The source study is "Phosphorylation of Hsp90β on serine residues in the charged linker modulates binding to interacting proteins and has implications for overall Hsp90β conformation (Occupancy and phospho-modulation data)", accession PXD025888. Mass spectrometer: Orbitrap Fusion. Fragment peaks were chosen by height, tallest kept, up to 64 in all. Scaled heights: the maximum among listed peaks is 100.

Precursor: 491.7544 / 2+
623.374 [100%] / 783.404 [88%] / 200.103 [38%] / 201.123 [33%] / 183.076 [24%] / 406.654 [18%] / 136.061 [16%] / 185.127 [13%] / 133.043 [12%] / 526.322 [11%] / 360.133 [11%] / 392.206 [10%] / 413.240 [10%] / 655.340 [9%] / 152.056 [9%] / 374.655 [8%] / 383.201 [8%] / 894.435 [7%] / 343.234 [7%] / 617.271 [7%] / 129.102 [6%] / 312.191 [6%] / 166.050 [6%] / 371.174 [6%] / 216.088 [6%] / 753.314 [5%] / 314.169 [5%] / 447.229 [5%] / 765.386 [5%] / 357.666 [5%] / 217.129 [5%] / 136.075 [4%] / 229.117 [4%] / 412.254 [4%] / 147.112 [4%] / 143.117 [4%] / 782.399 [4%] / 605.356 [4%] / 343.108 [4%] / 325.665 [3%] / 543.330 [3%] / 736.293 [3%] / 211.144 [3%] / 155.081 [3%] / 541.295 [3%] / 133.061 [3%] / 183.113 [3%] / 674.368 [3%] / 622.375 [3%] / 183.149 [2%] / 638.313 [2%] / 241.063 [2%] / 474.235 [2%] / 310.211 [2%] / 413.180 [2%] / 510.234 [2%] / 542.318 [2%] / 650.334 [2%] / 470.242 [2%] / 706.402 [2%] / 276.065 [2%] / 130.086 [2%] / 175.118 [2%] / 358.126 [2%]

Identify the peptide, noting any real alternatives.
  AQC(+57.02)PIVER(+10.01) (99%)

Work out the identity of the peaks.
{"immonium C(cam)": 133.043, "b2-NH3": 183.076, "int(PI-CO)": 183.149, "y1": 185.127, "b2": 200.103, "int(VE-CO)": 201.123, "int(PI)": 211.144, "int(VE)": 229.117, "int(PIV)": 310.211, "y5++": 312.191, "y2": 314.169, "b3-NH3": 343.108, "b3": 360.133, "int(C(+57.02)PI)": 371.174, "y6-H2O++": 383.201, "y6++": 392.206, "y3": 413.240, "y7-H2O++": 447.229, "int(C(+57.02)PIV)": 470.242, "y4": 526.322, "y5": 623.374, "y6": 783.404, "y7-NH3": 894.435}